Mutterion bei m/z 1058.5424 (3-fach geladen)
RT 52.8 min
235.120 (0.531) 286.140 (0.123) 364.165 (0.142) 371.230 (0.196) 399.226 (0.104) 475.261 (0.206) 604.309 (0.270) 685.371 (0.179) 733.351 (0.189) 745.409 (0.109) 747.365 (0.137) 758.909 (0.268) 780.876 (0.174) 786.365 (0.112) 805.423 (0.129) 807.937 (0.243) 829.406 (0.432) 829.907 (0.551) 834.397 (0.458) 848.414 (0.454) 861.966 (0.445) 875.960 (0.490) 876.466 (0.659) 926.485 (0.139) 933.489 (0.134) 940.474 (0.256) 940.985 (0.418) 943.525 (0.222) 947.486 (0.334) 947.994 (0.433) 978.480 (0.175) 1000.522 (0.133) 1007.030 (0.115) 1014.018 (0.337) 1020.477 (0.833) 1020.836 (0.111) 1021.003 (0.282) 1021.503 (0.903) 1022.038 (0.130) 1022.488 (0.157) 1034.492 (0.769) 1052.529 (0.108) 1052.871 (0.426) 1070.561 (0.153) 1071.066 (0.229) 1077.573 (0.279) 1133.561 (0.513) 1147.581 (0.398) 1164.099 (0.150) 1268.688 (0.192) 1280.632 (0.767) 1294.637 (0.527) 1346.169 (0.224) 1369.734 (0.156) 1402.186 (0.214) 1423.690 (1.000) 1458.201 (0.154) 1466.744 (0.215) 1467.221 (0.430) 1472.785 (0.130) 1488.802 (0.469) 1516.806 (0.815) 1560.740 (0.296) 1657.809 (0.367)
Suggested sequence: IKELESSRPVETFPHEFLWTE(+14.02)EVNSR
Posterior probability: 0.70
Alternatives: IKELESSRPVETFPHE(+14.02)FLWTEEVNSR (0.10); IKELESSRPVETFPHEFLWTEE(+14.02)VNSR (0.05)
These differ only in where the modification sits.
Species: Dictyostelium discoideum
Precursor neutral mass: 3172.605 Da
Fragment matches (best match):
| m/z | ion |
|---|---|
| 235.12 | int(PH) |
| 364.17 | int(PHE) |
| 371.23 | b3 |
| 475.26 | y4 |
| 604.31 | y5 |
| 685.37 | b12++ |
| 747.37 | y6 |
| 758.91 | b13++ |
| 780.88 | y12++ |
| 829.41 | y13++ |
| 829.91 | y13++ 13C |
| 848.41 | y7 |
| 875.96 | b15++ |
| 876.47 | b15++ 13C |
| 926.49 | b8-NH3 |
| 940.47 | b16++ |
| 943.53 | b8 |
| 1014.02 | b17++ |
| 1020.84 | y25+++ |
| 1034.49 | y8 |
| 1052.53 | precursor-H2O+++ |
| 1052.87 | precursor-NH3+++ |
| 1070.56 | b18++ |
| 1071.07 | b18++ 13C |
| 1147.58 | y9 |
| 1268.69 | b11 |
| 1294.64 | y10 |
| 1369.73 | b12 |
| 1402.19 | y23++ |
| 1423.69 | y11 |
| 1458.20 | y24-NH3++ |
| 1488.80 | a13 |
| 1516.81 | b13 |
| 1560.74 | y12 |
| 1657.81 | y13 |

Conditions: The sample is from Dictyostelium discoideum. The peptides come from proteins digested with trypsin. Spectra were acquired by HCD fragmentation; the instrument was Q Exactive.